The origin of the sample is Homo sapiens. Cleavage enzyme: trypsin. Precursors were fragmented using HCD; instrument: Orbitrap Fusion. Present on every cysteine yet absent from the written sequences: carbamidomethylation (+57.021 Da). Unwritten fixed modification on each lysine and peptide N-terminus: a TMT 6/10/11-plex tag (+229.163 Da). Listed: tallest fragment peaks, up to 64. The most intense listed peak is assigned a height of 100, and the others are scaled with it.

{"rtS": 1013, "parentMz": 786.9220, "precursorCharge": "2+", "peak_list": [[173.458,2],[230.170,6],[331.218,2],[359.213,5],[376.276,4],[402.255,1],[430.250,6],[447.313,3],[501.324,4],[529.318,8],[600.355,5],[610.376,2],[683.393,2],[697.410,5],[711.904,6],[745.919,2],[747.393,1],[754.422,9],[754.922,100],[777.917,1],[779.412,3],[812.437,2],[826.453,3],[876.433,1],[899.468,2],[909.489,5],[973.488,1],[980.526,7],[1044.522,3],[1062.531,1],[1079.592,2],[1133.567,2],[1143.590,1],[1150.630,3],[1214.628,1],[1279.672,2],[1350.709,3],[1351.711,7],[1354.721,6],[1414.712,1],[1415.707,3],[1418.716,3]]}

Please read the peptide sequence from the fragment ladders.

Precursor m/z 786.9220, charge 2+, neutral mass 1571.829 Da.

Take water plus a proton (19.018) as the start and read the y series from the C-terminus:
y1 376.276: +357.258 = K(+229.16)
y2 447.313: +71.037 = A
y3 610.376: +163.063 = Y
y4 697.410: +87.034 = S
y5 826.453: +129.043 = E
y6 973.488: +147.035 = M(+15.99)
y7 1044.522: +71.034 = A
y8 1143.590: +99.068 = V
y9 1214.628: +71.038 = A
From the final y ion to the whole peptide (MH+): 358.21 = E with the terminal +229.16

b ladder, read from the N-terminal end, beginning with a proton (1.007):
b1 359.213: +358.206 = E with the terminal +229.16
b2 430.250: +71.037 = A
b3 529.318: +99.068 = V
b4 600.355: +71.037 = A
b5 747.393: +147.038 = M(+15.99)
b6 876.433: +129.040 = E

The matched peptide reads EAVAM[Oxidation]ESYAK and has a calculated mass of 1571.827 Da.

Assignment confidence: firm, 99%
What each peak is: 230.170 [whole tag], 331.218 [a1+], 359.213 [b1+], 376.276 [y1+], 402.255 [a2+], 430.250 [b2+], 447.313 [y2+], 501.324 [a3+], 529.318 [b3+], 600.355 [b4+], 610.376 [y3+], 683.393 [b5-CH4SO+], 697.410 [y4+], 747.393 [b5+], 754.922 [p-CH4SO++], 777.917 [p-H2O++], 812.437 [b6-CH4SO+], 826.453 [y5+], 876.433 [b6+], 899.468 [b7-CH4SO+], 909.489 [y6-CH4SO+], 973.488 [y6+], 980.526 [y7-CH4SO+], 1044.522 [y7+], 1062.531 [b8-CH4SO+], 1079.592 [y8-CH4SO+], 1133.567 [b9-CH4SO+], 1143.590 [y8+], 1150.630 [y9-CH4SO+], 1214.628 [y9+]